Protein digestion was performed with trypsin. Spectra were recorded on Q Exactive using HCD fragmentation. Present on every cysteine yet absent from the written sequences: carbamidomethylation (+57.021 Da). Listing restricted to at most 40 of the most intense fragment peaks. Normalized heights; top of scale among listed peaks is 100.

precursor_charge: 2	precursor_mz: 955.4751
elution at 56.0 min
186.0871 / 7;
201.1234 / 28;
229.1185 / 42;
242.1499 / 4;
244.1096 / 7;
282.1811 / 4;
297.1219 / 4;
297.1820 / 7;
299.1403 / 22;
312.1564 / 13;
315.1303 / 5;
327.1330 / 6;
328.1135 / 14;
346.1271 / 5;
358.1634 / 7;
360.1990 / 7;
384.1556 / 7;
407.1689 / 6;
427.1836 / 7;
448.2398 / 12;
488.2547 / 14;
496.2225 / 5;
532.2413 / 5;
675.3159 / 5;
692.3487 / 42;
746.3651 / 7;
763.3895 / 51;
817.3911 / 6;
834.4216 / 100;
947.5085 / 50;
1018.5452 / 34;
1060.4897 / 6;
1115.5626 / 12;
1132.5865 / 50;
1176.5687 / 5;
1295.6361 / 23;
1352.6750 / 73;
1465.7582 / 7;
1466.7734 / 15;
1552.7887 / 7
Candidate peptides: {"VEESLGYNAIAAGFQGQR": "confident, 99%"}
PTMs: none; Molecular formula: C83H128N24O28; Bond coverage: 12 of 17; Neutral mass: 1908.936 Da; Residues the ladder does not order: V1-E2, G6-Y7, G13-F14, G16-R18
Assignments:
* 186.0871 = internal NA
* 201.1234 = a2
* 229.1185 = b2
* 328.1135 = internal EES-H2O
* 346.1271 = internal EES
* 358.1634 = b3
* 360.1990 = y3
* 427.1836 = b4-H2O
* 488.2547 = y4
* 675.3159 = y6-NH3
* 692.3487 = y6
* 746.3651 = y7-NH3
* 763.3895 = y7
* 817.3911 = y8-NH3
* 834.4216 = y8
* 947.5085 = y9
* 1018.5452 = y10
* 1115.5626 = y11-NH3
* 1132.5865 = y11
* 1352.6750 = y13
* 1465.7582 = y14
* 1552.7887 = y15